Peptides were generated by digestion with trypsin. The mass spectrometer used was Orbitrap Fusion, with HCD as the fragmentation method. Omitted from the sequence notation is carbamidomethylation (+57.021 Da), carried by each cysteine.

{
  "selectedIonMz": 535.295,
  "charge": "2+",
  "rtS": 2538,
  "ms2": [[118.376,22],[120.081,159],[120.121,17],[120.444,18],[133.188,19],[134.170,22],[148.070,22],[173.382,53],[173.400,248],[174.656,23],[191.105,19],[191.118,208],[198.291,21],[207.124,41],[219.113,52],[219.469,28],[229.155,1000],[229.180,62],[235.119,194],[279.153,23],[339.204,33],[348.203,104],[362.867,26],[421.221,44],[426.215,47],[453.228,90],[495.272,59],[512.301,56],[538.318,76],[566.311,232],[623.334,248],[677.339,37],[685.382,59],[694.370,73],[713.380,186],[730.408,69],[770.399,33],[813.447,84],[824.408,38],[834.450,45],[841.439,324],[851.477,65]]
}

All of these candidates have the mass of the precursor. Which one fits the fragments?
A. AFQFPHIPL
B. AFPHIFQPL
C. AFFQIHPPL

Select B (AFPHIFQPL). Ion types: b and y; matched: 5 for A, 8 for B and 5 for C.

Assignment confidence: confident, 98%
Fragment matches:
ion	m/z
immonium F	120.08
a2	191.12
int. PH-28	207.12
b2	219.11
y2	229.16
int. PH	235.12
y3-18	339.20
int. PHI	348.20
b7^2+	421.22
b4	453.23
int. FPHI	495.27
a5	538.32
b5	566.31
int. PHIFQ	623.33
a6	685.38
b6	713.38
a7	813.45
b7-17	824.41
y7-17	834.45
b7	841.44
y7	851.48